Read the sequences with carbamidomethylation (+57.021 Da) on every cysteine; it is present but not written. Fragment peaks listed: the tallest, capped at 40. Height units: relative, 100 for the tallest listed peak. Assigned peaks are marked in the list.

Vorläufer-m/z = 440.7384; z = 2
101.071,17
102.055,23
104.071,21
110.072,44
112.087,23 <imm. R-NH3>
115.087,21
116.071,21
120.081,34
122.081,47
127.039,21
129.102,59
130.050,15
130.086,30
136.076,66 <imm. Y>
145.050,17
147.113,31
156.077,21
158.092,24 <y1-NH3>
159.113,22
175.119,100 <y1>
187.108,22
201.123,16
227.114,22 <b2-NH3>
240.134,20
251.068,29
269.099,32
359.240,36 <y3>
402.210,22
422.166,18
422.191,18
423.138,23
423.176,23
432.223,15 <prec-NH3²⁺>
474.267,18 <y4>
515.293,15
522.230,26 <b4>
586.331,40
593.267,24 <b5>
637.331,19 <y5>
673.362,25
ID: SRYDAIR (very strong, 98%)
PTMs: none; Molecular formula: C37H61N13O12; Intensity explained: 33%; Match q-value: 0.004; Stretches of unproven order: S1-R2

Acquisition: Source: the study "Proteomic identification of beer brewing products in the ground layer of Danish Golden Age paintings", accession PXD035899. Sample details: material: painting ground layer (canvas). Peptides were produced with trypsin as the protease. For these measurements the instrument was Q Exactive HF and fragmentation was done by HCD.